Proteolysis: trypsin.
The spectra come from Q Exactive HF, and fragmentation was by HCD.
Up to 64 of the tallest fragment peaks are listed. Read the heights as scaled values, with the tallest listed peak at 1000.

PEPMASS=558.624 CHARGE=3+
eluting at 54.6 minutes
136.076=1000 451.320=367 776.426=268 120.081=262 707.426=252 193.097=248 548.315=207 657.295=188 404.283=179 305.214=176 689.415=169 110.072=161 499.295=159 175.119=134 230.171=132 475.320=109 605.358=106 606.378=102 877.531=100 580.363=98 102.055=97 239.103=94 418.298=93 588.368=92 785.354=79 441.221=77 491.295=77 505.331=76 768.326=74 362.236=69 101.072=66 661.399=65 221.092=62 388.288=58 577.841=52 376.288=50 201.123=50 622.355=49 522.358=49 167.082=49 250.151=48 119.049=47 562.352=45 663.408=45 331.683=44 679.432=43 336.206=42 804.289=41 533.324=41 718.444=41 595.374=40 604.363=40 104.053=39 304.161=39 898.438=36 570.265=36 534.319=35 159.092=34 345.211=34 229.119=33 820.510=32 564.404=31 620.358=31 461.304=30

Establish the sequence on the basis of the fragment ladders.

The precursor ion at m/z 558.624 carries charge 3+, so its neutral mass is 1672.850 Da.

y series, read from the C-terminus, starting from water plus a proton (19.018):
y1 175.119: +156.101 = R
y2 304.161: +129.042 = E
y3 441.221: +137.060 = H
y4 570.265: +129.044 = E
y5 657.295: +87.030 = S
y6 785.354: +128.059 = Q
y7 898.438: +113.084 = L/I
Step from the final y ion to the whole peptide (MH+): 775.42 = an unresolved gap

For the b series, read from the N-terminus and start from a proton (1.007):
b1 491.295: +490.288 = W with the terminal +304.21
b2 548.315: +57.020 = G
b3 661.399: +113.084 = L/I
b4 776.426: +115.027 = D

Peptide: (tmtpro)-WGLDLQSEHER | calculated mass: 1672.849 Da. The steps do not tell L from I, so the letters chosen there are not shown by the ladders.

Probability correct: 0.99
Marked peaks: 101.072: imm. Q, 102.055: imm. E, 110.072: imm. H, 159.092: imm. W, 175.119: y_1, 304.161: y_2, 305.214: whole tag, 441.221: y_3, 491.295: b_1, 548.315: b_2, 570.265: y_4, 657.295: y_5, 661.399: b_3, 768.326: y_6-NH3, 776.426: b_4, 785.354: y_6, 898.438: y_7